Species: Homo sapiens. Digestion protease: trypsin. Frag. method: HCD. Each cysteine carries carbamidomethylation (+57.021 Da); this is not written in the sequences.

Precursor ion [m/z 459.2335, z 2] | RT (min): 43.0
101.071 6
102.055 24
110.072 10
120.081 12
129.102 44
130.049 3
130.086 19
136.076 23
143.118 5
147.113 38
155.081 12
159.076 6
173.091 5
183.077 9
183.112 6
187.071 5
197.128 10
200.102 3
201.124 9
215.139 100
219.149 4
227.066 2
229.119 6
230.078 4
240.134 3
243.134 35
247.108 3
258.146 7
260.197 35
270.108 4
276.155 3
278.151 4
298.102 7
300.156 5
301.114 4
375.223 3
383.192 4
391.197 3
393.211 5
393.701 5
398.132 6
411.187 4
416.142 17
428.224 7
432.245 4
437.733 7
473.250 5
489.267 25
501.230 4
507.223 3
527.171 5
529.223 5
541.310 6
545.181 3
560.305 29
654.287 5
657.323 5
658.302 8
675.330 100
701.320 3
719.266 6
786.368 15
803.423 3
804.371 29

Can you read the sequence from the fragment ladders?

A neutral mass of 916.452 Da follows from the precursor at m/z 459.2335 with charge 2+.

From the C-terminus, the y series, with water plus one proton (19.018) as its origin:
y1 147.113: +128.095 = K
y2 260.197: +113.084 = L/I
y3 375.223: +115.026 = D
y4 432.245: +57.022 = G
y5 489.267: +57.022 = G
y6 560.305: +71.038 = A
y7 675.330: +115.025 = a gap consistent with D
y8 804.371: +129.041 = E
Taking the last y ion from MH+ leaves 113.09 = L/I

So far the sequence reads LE(115.025 Da)AGGDLK, with masses in place of the unread parts. Read L as L or I.

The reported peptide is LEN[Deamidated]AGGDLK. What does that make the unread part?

115.025 = N[Deamidated] (calculated 115.027)
The peptide's calculated mass is 916.450 Da.

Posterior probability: 99%
Interpreted peaks:
mz,ion
102.055,Imm-E
129.102,y1-H2O
130.086,y1-NH3
147.113,y1
159.076,int N[Deamidated]A-CO
187.071,int N[Deamidated]A
201.124,int DL-CO
215.139,a2
229.119,int DL
230.078,int GGD
243.134,b2
260.197,y2
301.114,int N[Deamidated]AGG
375.223,y3
411.187,b4-H2O
432.245,y4
489.267,y5
560.305,y6
657.323,y7-H2O
658.302,y7-NH3
675.330,y7
786.368,y8-H2O
804.371,y8